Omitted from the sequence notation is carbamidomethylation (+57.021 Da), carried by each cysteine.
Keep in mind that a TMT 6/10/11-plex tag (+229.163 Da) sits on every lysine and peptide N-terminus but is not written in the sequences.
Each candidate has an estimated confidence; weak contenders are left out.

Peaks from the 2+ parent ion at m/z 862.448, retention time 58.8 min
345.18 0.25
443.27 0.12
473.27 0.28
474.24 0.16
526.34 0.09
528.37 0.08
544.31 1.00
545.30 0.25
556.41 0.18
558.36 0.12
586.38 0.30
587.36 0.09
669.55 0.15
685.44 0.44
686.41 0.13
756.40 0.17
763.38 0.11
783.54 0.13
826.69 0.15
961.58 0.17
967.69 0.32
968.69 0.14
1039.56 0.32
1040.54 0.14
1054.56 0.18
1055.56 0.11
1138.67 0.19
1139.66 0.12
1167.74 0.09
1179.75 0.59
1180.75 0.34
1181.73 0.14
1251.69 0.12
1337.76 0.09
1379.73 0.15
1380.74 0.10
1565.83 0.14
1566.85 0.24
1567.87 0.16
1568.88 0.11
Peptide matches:
* DQLVYLCEEAVR [99%]
Mods: only the fixed ones
Formula: C72[13C]4H123N18[15N]O24S
Observed mass: 1722.881 Da
Order not fixed by the main ion series: D1-Q2, Y5-L6, C7-R12
Ion assignments:
| m/z | ion |
|---|---|
| 685.44 | b4 |
| 1039.56 | y8 |
| 586.38 | b3 |
| 473.27 | b2 |
| 345.18 | b1 or y3 |
| 1138.67 | y9 |
| 961.58 | b6 |
| 1379.73 | y11 or b9 |
| 1040.54 | y8 13C |
| 686.41 | b4 13C |
| 558.36 | a3 |
| 1251.69 | y10 |
| 1139.66 | y9 13C |
| 763.38 | y6 |
| 587.36 | b3 13C |

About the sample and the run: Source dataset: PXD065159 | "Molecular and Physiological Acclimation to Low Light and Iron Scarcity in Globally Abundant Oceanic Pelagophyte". Source species: Pelagomonas calceolata. Conditions of this sample: strain: CCMP1756; material: cells; medium: Aquil synthetic seawater; mixed conditions: iron replete, deplete and resupply at high and low light, day and night, plus pooled reference; fraction: 4. Proteins were digested with trypsin. Fragment spectra were generated by CID and measured on LTQ Orbitrap Velos. MS2 resolution: low (0.5 m/z tolerance).